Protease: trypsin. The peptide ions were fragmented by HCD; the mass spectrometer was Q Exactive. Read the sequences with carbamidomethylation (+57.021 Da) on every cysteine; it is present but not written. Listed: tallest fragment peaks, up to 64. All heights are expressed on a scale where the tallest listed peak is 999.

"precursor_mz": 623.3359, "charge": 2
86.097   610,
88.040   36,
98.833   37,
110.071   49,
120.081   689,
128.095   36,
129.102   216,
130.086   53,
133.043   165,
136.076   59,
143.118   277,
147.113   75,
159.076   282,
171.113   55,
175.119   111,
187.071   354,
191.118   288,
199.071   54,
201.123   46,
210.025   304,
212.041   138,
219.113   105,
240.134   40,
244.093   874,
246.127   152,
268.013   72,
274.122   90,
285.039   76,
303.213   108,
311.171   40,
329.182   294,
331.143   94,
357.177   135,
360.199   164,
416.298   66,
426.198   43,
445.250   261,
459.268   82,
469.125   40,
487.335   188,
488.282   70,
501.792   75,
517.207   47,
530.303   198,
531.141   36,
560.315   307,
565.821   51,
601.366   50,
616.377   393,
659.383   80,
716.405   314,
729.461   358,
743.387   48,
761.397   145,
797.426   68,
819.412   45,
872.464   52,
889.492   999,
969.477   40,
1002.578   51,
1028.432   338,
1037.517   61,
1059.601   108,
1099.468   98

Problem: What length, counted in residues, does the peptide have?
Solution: Residue count: 11.

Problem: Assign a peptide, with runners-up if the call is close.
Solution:
- DAGICIEAIRK: 99%

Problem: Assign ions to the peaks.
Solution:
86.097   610 [imm. L/I],
88.040   36 [a1],
98.833   37 [n/a],
110.071   49 [n/a],
120.081   689 [n/a],
128.095   36 [n/a],
129.102   216 [y1-H2O],
130.086   53 [y1-NH3],
133.043   165 [imm. C(cam)],
136.076   59 [n/a],
143.118   277 [GI-CO internal],
147.113   75 [y1],
159.076   282 [a2],
171.113   55 [GI internal],
175.119   111 [n/a],
187.071   354 [b2],
191.118   288 [n/a],
199.071   54 [n/a],
201.123   46 [n/a],
210.025   304 [n/a],
212.041   138 [n/a],
219.113   105 [n/a],
240.134   40 [n/a],
244.093   874 [b3],
246.127   152 [IC-CO internal],
268.013   72 [n/a],
274.122   90 [IC internal],
285.039   76 [n/a],
303.213   108 [y2],
311.171   40 [n/a],
329.182   294 [a4],
331.143   94 [GIC internal],
357.177   135 [b4],
360.199   164 [n/a],
416.298   66 [y3],
426.198   43 [n/a],
445.250   261 [y7++],
459.268   82 [n/a],
469.125   40 [n/a],
487.335   188 [y4],
488.282   70 [n/a],
501.792   75 [y8++],
517.207   47 [b5],
530.303   198 [y9++],
531.141   36 [n/a],
560.315   307 [n/a],
565.821   51 [y10++],
601.366   50 [n/a],
616.377   393 [y5],
659.383   80 [n/a],
716.405   314 [n/a],
729.461   358 [y6],
743.387   48 [n/a],
761.397   145 [n/a],
797.426   68 [n/a],
819.412   45 [n/a],
872.464   52 [y7-NH3],
889.492   999 [y7],
969.477   40 [n/a],
1002.578   51 [y8],
1028.432   338 [n/a],
1037.517   61 [n/a],
1059.601   108 [y9],
1099.468   98 [n/a]